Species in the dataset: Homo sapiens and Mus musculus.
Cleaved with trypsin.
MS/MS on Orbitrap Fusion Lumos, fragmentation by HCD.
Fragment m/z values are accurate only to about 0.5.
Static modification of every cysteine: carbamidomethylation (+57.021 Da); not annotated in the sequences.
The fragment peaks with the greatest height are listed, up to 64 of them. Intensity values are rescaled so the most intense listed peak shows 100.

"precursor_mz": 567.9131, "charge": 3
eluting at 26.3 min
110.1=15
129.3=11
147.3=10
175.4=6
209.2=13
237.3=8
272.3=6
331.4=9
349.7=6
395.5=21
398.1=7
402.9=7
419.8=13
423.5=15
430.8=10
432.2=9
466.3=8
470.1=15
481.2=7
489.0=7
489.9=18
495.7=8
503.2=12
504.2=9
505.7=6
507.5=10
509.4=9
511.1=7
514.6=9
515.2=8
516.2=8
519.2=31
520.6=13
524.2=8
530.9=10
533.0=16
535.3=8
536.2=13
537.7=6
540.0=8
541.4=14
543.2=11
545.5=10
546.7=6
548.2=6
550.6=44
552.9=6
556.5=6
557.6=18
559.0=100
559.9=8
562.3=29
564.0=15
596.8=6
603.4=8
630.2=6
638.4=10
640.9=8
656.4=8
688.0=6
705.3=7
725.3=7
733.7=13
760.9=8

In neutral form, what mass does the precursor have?
1700.717 Da, obtained as 3 × (m/z − 1.00728).

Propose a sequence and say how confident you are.
#1 HVEDEDNDSKEQEK - high, 98%

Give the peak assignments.
209.2 is a2; 237.3 is b2; 331.4 is y5 2+; 432.2 is y7 2+; 481.2 is b4; 515.2 is y4-H2O; 519.2 is b13 3+; 725.3 is b6; 733.7 is y12 2+

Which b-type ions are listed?
b2, b4, b6 and b13.

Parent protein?
Ceramide kinase (Cerk, Q8K4Q7, Mus musculus), residues 464 to 477.